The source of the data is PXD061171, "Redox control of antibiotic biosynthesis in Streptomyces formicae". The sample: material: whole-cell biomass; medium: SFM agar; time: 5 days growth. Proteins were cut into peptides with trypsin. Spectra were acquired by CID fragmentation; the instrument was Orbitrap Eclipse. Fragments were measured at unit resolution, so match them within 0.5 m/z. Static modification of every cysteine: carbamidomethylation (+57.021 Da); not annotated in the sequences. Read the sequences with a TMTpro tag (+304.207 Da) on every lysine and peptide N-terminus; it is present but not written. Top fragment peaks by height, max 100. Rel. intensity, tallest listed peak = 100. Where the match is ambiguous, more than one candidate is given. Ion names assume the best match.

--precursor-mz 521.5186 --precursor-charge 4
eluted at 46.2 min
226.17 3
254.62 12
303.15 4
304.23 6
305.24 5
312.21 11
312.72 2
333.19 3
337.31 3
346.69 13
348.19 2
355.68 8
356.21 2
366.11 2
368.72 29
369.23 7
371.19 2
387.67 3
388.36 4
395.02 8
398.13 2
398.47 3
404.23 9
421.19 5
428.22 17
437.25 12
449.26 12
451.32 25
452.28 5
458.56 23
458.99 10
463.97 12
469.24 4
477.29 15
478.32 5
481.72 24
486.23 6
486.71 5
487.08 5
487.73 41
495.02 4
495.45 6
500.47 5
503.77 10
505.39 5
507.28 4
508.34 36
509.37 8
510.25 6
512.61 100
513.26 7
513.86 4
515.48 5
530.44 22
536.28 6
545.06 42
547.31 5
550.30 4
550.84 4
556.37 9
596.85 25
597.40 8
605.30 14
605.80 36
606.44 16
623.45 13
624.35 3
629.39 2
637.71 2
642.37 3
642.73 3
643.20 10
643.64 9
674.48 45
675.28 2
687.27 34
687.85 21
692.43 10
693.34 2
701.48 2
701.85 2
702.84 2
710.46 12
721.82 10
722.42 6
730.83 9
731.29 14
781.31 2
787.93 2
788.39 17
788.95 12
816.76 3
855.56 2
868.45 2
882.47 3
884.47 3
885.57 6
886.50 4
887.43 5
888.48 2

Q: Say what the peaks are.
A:
- 451.32: y1 +K
- 508.34: y2 +G
- 623.45: y3 +D
- 312.21: y3^2+
- 710.46: y4 +S
- 530.44: y7^2+ +SVY
- 477.29: b2 +GD
- 887.43: b5 +CHL
- 512.61: b6^2+ +H
- 556.37: b7^2+ +S
- 605.80: b8^2+ +V
- 687.27: b9^2+ +Y
- 730.83: b10^2+ +S
- 487.73: b10^3+
- 788.39: b11^2+ +D
- 545.06: b12^3+ +G
- 692.43: y4-18
- 503.77: b6-18^2+
- 596.85: b8-18^2+
- 721.82: b10-18^2+
- 449.26: a2
- 437.25: y5^2+ or y9^3+
- 452.28: y1 13C
- 478.32: b2 13C
- 509.37: y2 13C
- 624.35: y3 13C
- 693.34: y4-18 13C
- 888.48: b5 13C

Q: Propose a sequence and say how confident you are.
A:
1. GDCHLHSVYSDGK - high

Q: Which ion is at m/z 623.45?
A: The signal at m/z 623.45 is annotated y3: the last 3 residues (DGK), charge 1+.

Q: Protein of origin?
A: Putative secreted protein (KY5_3505, A0A291QAL8), residues 215 to 227.

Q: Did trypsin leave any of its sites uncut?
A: The peptide contains none.